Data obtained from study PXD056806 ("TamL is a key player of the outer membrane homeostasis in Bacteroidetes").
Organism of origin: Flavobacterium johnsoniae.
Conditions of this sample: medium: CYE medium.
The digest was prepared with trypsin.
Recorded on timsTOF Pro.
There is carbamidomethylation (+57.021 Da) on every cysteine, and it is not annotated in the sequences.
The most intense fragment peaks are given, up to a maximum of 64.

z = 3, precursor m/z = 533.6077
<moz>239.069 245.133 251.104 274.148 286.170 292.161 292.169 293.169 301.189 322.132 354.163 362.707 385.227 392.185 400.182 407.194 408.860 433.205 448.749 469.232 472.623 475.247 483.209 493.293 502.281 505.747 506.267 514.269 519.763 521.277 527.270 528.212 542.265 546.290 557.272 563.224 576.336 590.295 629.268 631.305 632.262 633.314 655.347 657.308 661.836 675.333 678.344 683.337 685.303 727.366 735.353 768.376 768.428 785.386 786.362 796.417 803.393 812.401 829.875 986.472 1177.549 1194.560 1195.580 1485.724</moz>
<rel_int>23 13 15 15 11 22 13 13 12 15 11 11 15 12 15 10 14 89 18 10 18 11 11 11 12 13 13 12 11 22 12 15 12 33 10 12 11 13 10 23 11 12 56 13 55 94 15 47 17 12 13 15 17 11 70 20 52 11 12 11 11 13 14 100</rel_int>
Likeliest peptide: IYKDYIQEIEER (firm, 99%)
Backbone bonds with an ion: 8 of 11 | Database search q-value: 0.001 | Neutral mass: 1597.801 Da | Cleavage: one end was not made by the enzyme
Interpreted peaks: 392.19 int DYI, 407.19 int YKD, 433.21 y3, 527.27 b8²⁺, 546.29 y4, 655.35 a5, 661.84 y10²⁺, 675.33 y5, 683.34 b5, 768.43 a6, 785.39 y6-H2O, 786.36 y6-NH3, 796.42 b6, 803.39 y6, 1177.55 y9-NH3, 1194.56 y9, 1485.72 y11